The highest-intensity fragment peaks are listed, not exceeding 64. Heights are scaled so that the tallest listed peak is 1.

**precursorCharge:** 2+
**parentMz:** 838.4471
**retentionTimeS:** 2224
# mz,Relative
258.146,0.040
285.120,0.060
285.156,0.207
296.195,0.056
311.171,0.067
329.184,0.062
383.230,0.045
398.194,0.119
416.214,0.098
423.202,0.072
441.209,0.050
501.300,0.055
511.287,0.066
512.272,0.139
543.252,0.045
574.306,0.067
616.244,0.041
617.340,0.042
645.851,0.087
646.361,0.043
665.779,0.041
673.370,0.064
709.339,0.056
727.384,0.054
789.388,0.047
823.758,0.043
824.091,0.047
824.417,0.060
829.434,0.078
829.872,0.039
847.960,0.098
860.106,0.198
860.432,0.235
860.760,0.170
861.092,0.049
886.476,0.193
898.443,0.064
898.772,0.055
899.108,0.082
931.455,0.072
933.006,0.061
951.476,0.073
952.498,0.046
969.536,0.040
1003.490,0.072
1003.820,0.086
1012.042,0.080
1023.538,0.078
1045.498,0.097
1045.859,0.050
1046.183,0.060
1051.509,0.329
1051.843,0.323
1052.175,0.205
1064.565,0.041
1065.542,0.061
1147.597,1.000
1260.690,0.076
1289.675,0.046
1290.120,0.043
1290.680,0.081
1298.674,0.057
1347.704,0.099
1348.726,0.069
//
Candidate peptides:
1. LSQSLPVLEYLEER (90%)
Precursor mass error: -1.9 ppm | Explained intensity: 29% | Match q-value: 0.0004 | From protein: Maleylacetoacetate isomerase (maiA, Q1CYQ1) | Location: 72-85 | Measured neutral mass: 1674.880 Da
Interpreted peaks:
709.339 → y5
951.476 → y7 +LE
1147.597 → y9 +PV
574.306 → y9^2
1260.690 → y10 +L
1347.704 → y11 +S
329.184 → b3 +LSQ
416.214 → b4 +S
311.171 → b3-H2O
511.287 → b5-H2O
512.272 → b5-NH3
829.434 → p-H2O^2

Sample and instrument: Derived from Myxococcus xanthus DK 1622. Sample conditions: strain: DK1622 background; material: cells. The protein sample was treated with trypsin for digestion. Peptides were fragmented with HCD and the spectra were recorded on Orbitrap Exploris 480.